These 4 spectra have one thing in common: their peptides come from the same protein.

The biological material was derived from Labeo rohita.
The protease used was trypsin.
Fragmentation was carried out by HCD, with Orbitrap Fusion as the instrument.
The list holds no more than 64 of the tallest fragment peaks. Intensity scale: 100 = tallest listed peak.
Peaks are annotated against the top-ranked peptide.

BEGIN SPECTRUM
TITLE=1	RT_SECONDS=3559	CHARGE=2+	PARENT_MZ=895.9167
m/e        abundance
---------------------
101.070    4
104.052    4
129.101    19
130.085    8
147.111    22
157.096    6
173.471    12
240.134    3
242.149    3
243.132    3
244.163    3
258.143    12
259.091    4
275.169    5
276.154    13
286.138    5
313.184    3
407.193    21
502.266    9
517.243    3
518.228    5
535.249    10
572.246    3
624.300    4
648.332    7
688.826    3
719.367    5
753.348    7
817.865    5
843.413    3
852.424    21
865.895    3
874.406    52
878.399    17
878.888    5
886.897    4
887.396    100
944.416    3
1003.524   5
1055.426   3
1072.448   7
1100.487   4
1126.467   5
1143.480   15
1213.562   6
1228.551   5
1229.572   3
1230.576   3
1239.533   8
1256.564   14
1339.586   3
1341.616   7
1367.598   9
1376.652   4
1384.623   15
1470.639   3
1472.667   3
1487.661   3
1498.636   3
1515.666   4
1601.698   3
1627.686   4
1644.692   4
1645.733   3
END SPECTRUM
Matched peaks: 887.396 [parent-17^2] | 147.111 [y1] | 407.193 [y3] | 129.101 [a1] | 1143.480 [b10] | 1384.623 [b12] | 1256.564 [b11] | 276.154 [y2] | 258.143 [a2] | 535.249 [y4] | 1367.598 [b12-17] | 502.266 [y9^2] | 1239.533 [b11-17] | 130.085 [y1-17] | 1072.448 [b9] | 648.332 [y5] | 753.348 [y13^2] | 157.096 [b1] | 518.228 [y4-17] | 1126.467 [b10-17] | 817.865 [y14^2] | 719.367 [y6] | 1003.524 [y9] | 286.138 [b2] | 1627.686 [b14-17] | 259.091 [EE internal] | 1376.652 [y12] | 101.070 [immonium Q] | 886.897 [parent-18^2] | 1644.692 [b14] | 1515.666 [b13] | 104.052 [immonium M] | 624.300 [y11^2] | 688.826 [y12^2] | 1498.636 [b13-17] | 1230.576 [y11-17] | 572.246 [b10^2] | 242.149 [LQ internal] | 313.184 [ALQ internal] | 1229.572 [y11-18] | 1487.661 [y13-18] | 517.243 [y4-18] | 1055.426 [b9-17]
Suggested sequence: (+43.01)-LEEEEDRGAALQMEK [0.85] or something unlisted [0.15]

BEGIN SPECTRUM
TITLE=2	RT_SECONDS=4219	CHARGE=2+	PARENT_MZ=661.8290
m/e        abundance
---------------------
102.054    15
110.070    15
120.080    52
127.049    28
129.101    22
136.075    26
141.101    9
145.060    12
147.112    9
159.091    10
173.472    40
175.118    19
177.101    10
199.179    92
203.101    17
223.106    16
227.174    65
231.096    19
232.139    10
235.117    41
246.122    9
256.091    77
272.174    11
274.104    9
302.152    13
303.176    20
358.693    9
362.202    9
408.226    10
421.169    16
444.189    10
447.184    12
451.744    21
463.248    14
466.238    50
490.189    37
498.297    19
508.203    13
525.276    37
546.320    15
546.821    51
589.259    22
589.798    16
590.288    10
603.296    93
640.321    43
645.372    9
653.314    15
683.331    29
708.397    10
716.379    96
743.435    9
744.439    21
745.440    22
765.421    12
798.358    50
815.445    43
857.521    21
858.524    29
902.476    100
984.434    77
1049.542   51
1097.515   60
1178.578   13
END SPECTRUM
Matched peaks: 902.476 [y8] | 716.379 [y6] | 603.296 [y5] | 256.091 [b2-18] | 120.080 [immonium F] | 1049.542 [y9] | 466.238 [y4] | 815.445 [y7] | 525.276 [y9^2] | 490.189 [b4-18] | 136.075 [immonium Y] | 589.259 [b5-18] | 451.744 [y8^2] | 303.176 [y3] | 175.118 [y1] | 589.798 [y10^2] | 421.169 [b3] | 110.070 [immonium H] | 102.054 [immonium E] | 653.314 [parent-17^2] | 1178.578 [y10] | 302.152 [y5^2] | 508.203 [b4] | 145.060 [b1] | 232.139 [y2] | 408.226 [y7^2] | 358.693 [y6^2] | 274.104 [b2]
Suggested sequence: (+43.01)-TEFSVLHYAGR [0.90]

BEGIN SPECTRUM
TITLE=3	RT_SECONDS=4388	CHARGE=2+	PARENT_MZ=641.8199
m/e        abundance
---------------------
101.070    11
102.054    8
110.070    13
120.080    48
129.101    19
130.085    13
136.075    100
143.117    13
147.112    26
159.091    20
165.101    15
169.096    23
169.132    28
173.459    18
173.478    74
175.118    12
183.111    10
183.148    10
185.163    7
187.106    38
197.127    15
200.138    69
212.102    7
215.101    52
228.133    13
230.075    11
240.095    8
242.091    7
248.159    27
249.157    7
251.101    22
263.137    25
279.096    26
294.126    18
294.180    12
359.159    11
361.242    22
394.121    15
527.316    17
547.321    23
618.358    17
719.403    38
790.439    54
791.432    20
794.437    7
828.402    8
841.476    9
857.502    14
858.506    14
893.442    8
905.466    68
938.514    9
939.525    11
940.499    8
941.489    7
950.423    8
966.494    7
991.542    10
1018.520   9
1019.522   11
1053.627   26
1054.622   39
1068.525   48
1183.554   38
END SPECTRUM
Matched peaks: 136.075 [immonium Y] | 905.466 [y8] | 790.439 [y7] | 215.101 [b2] | 1068.525 [y9] | 719.403 [y6] | 1183.554 [y10] | 187.106 [a2] | 248.159 [y2] | 147.112 [y1] | 279.096 [DY internal] | 547.321 [y4] | 251.101 [DY-28 internal] | 361.242 [y3] | 159.091 [immonium W] | 129.101 [y1-18] | 618.358 [y5] | 394.121 [DYN(+0.98) internal] | 130.085 [y1-17]
Suggested sequence: VDYN(+0.98)ATAWLTK [0.99]

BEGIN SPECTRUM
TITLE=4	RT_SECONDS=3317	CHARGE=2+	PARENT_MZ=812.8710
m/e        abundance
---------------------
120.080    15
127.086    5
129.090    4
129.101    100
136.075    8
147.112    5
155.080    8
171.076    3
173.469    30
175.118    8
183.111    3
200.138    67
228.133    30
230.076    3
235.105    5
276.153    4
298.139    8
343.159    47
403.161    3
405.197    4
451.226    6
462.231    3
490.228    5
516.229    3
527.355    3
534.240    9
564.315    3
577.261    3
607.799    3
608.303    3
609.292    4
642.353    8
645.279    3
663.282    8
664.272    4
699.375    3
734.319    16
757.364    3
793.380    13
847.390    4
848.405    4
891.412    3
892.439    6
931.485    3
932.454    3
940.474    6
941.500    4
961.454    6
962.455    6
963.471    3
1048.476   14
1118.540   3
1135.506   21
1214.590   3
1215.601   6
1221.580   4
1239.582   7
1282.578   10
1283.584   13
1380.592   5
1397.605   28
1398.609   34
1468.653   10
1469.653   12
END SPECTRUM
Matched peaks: 129.101 [a1] | 200.138 [a2] | 343.159 [b3] | 1398.609 [y12 isotope] | 228.133 [b2] | 1397.605 [y12] | 1135.506 [y10] | 734.319 [y6] | 120.080 [immonium F] | 1048.476 [y9] | 1283.584 [y11 isotope] | 1469.653 [y13 isotope] | 1282.578 [y11] | 1468.653 [y13] | 534.240 [y4] | 663.282 [y5] | 962.455 [b9] | 961.454 [y8] | 147.112 [y1] | 235.105 [FS internal] | 1380.592 [y12-17] | 490.228 [b4] | 276.153 [y2] | 847.390 [y7] | 405.197 [y3] | 645.279 [y5-18] | 462.231 [a4] | 516.229 [y4-18] | 891.412 [b8] | 577.261 [b5]
Suggested sequence: (+57.02)-VADFSSNLAEEEEK [0.85] or something unlisted [0.15]

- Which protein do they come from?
  Myosin-11-like isoform X1 (ROHU_015601, A0A498NNZ3).